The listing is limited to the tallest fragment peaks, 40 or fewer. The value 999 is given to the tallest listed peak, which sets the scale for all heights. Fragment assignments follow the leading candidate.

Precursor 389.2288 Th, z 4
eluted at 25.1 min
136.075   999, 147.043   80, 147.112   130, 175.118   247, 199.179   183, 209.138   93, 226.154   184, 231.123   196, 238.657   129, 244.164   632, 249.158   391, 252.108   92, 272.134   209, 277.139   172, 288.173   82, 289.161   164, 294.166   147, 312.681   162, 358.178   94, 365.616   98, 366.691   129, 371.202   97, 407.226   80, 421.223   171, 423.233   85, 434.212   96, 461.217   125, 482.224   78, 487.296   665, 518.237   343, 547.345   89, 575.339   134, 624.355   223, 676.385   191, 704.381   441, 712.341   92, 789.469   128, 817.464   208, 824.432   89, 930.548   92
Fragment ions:
  175.118 y1 +R
  289.161 y2 +N
  487.296 y4 +VV
  624.355 y5 +H
  312.681 y5²⁺
  824.432 y7 +AE
  244.164 b6³⁺
  930.548 b8 +AE
  272.134 y2-NH3
  371.202 y3-NH3
  199.179 a2
Call: LLHRPLAEHVVNR (fairly confident)
Modified residues: none
Calculated monoisotopic mass: 1552.8950 Da
Intensity explained: 34%
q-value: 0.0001
Stretches of unproven order: L1-L6, A7-E8

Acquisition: Cleaved with trypsin. Note that the data were acquired on Orbitrap Fusion Lumos with HCD fragmentation.